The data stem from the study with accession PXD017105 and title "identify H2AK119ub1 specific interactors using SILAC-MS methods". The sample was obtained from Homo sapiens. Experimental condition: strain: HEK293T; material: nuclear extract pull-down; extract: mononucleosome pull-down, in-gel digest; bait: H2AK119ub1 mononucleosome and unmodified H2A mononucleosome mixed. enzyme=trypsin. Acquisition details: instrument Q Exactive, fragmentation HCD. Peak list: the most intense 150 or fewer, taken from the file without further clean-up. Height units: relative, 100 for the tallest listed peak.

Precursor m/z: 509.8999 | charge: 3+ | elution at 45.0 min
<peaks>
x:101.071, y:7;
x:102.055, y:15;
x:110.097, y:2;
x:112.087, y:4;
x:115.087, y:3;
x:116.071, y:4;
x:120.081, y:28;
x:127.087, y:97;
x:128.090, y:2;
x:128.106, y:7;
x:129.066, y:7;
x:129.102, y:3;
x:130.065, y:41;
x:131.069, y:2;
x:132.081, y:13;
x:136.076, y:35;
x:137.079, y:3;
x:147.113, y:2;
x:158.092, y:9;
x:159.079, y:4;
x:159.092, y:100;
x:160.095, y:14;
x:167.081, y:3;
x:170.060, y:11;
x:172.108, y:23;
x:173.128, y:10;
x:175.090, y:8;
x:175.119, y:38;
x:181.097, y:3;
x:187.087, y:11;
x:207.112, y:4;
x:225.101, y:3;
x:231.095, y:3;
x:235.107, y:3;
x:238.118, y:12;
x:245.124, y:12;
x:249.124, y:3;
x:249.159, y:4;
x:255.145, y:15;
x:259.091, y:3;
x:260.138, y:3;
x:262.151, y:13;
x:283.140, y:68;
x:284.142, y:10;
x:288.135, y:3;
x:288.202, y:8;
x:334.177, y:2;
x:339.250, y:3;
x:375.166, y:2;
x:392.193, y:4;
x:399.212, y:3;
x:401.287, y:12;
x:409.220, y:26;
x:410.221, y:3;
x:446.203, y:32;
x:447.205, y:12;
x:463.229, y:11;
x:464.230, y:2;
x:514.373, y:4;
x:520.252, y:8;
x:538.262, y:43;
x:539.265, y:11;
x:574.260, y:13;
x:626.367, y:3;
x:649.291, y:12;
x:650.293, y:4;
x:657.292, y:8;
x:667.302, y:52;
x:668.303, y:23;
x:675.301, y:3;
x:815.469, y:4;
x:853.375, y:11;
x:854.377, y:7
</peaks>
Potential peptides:
1) (cam)-PQYQTWEEFSR (confidence 0.75)
Neutral mass: 1526.678 Da
Assigned peaks:
* 175.119 = y1 +R
* 262.151 = y2 +S
* 409.220 = y3 +F
* 538.262 = y4 +E
* 667.302 = y5 +E
* 853.375 = y6 +W
* 283.140 = b2 +(cam)-PQ
* 446.203 = b3 +Y
* 574.260 = b4 +Q
* 675.301 = b5 +T
* 158.092 = y1-NH3
* 245.124 = y2-NH3
* 392.193 = y3-NH3
* 520.252 = y4-H2O
* 649.291 = y5-H2O
* 657.292 = b5-H2O
* 127.087 = a1
* 255.145 = a2
* 207.112 = int. FS-CO
* 231.095 = int. EE-CO
* 235.107 = int. FS
* 259.091 = int. EE
* 260.138 = int. TW-CO
* 288.135 = int. TW
* 101.071 = imm(Q)
* 102.055 = imm(E)
* 112.087 = imm(R-NH3)
* 120.081 = imm(F)
* 136.076 = imm(Y)
* 159.092 = imm(W)
* 128.090 = a1 13C
* 137.079 = imm(Y) 13C
* 160.095 = imm(W) 13C
* 284.142 = b2 13C
* 410.221 = y3 13C
* 447.205 = b3 13C
* 539.265 = y4 13C
* 650.293 = y5-H2O 13C
* 668.303 = y5 13C
* 854.377 = y6 13C